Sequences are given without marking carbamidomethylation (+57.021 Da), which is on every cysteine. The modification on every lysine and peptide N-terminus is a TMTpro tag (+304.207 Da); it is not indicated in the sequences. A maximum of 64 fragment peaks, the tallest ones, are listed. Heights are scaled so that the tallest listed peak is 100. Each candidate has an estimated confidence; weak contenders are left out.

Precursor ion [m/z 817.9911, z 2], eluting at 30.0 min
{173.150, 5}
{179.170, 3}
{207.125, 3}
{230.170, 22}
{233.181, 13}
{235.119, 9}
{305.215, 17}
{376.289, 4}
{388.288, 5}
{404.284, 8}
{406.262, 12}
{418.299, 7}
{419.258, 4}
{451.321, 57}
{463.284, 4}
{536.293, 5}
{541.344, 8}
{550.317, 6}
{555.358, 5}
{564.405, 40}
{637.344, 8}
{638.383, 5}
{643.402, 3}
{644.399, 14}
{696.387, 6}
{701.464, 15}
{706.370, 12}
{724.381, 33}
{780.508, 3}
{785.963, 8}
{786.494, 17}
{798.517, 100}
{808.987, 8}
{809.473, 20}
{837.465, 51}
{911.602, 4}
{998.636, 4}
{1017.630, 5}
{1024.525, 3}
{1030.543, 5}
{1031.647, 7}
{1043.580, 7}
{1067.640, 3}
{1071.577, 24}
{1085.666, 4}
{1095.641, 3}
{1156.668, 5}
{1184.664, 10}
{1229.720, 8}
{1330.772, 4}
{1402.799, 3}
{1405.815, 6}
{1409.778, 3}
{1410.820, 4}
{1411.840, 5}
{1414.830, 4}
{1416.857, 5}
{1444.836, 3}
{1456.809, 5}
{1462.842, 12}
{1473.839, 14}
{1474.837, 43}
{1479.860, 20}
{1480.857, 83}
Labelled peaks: 451.321: y(1) | 564.405: y(2) | 701.464: y(3) | 798.517: y(4) | 911.602: y(5) | 998.636: y(6) | 1085.666: y(7) | 1229.720: y(9) | 406.262: b(1) | 463.284: b(2) | 550.317: b(3) | 637.344: b(4) | 724.381: b(5) | 837.465: b(6) | 1071.577: b(8) | 536.293: b(8) 2+ | 1184.664: b(9) | 780.508: y(4)-H2O | 706.370: b(5)-H2O | 696.387: a(5) | 1043.580: a(8) | 1156.668: a(9) | 808.987: precursor-H2O 2+ | 809.473: precursor-NH3 2+ | 207.125: int(PH-CO) | 235.119: int(PH) | 305.215: intact tag
Matches:
- TGSSSLPHLK (99%)
Monoisotopic mass: 1633.9649 Da | Share of listed intensity explained: 56% | Source protein: Phosphatidylinositol 3,4,5-trisphosphate 5-phosphatase 1 (INPP5D, Q92835) | Location: 201-210 | Organism: Homo sapiens

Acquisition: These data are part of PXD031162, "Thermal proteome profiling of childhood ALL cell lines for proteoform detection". Source organism: Homo sapiens. Sample conditions: material: cells; health: childhood B cell precursor acute lymphoblastic leukemia; extract: soluble protein after heat treatment; fraction: 57. Peptides were generated by digestion with trypsin. Spectra from Q Exactive HF, fragmentation method HCD.